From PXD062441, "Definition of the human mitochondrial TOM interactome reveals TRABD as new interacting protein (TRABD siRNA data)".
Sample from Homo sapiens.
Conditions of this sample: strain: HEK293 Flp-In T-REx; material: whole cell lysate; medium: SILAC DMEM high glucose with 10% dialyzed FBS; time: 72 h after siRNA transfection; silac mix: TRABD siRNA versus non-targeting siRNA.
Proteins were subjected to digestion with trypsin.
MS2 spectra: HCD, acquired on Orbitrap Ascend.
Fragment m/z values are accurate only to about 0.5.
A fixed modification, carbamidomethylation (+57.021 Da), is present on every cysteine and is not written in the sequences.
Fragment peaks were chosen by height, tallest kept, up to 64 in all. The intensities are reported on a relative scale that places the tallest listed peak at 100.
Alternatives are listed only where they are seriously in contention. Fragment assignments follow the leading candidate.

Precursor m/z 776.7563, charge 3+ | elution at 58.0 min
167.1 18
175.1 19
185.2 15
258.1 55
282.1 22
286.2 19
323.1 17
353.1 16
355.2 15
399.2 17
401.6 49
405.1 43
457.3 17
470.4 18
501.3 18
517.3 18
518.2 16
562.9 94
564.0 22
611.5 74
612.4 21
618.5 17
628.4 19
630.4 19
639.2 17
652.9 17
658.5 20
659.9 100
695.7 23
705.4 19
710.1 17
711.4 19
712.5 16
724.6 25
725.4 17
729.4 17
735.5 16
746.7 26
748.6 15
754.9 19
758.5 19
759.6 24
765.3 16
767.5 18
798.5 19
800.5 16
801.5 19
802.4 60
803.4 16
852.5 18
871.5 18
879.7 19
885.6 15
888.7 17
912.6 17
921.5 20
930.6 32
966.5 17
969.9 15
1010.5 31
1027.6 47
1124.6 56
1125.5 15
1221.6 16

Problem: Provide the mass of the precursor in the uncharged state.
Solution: M = (m/z − 1.00728) × 3 = 2327.247 Da.

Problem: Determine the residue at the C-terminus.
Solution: Residue: arginine (R).

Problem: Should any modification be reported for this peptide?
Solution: Yes, this peptide carries a heavy SILAC label on R24.

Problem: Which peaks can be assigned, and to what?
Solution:
185.2 → y1
562.9 → y12^2
611.5 → y13^2
630.4 → b6
659.9 → y14^2
695.7 → y15^2
705.4 → y7
711.4 → b7-H2O
729.4 → b7
798.5 → a8
800.5 → y17^2
802.4 → y8
803.4 → y8 isotope
930.6 → y10
1010.5 → b10
1027.6 → y11
1124.6 → y12
1125.5 → y12 isotope
1221.6 → y13

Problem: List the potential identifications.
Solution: EGTLTQVPLAPPPPGAPPSPAPAR(+10.01)
Estimated probability: 0.98

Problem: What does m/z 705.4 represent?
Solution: Ion y7 is the peak at m/z 705.4: the last 7 residues (PSPAPAR), charge 1+.

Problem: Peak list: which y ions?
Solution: y1, y7, y8, y10, y11, y12, y13, y14, y15 and y17.

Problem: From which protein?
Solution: Protein PRRC2A (PRRC2A, P48634), residues 1129 to 1152.